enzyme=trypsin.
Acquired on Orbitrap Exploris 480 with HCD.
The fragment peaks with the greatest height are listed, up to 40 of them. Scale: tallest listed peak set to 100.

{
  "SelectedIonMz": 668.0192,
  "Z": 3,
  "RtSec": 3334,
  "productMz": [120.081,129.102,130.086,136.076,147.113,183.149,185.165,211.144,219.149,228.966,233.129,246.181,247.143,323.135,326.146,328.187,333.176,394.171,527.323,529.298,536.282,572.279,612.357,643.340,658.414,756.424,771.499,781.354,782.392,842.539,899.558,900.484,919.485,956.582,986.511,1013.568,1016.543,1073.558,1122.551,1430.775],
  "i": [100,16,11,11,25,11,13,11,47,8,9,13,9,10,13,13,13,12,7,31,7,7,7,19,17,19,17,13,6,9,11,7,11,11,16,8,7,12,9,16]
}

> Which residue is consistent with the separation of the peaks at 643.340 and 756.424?
Between the peaks lies a gap of 113.084, matching leucine or isoleucine (L/I), for which the residue mass is 113.084.

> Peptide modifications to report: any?
None.

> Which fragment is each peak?
147.113 → y(1)+ +K
333.176 → y(3)+ +GE
529.298 → y(5)+ +PV
643.340 → y(6)+ +N
756.424 → y(7)+ +L
919.485 → y(8)+ +Y
1016.543 → y(9)+ +P
1073.558 → y(10)+ +G
1430.775 → y(13)+ +PLF
247.143 → b(2)+ +FV
572.279 → b(5)+ +STH
986.511 → b(9)+
129.102 → y(1)-H2O+
130.086 → y(1)-NH3+
219.149 → a(2)+
183.149 → internal PL-CO
211.144 → internal PL
326.146 → internal STH
120.081 → Imm-F
136.076 → Imm-Y

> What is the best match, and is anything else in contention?
FVSTHPLFGPYLNPVGEK, confident, 99%

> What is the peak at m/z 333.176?
m/z 333.176 corresponds to y(3)+, i.e. the last 3 residues (GEK), charge 1+.

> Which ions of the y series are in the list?
y1, y3, y5, y6, y7, y8, y9, y10 and y13.

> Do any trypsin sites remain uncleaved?
None were missed.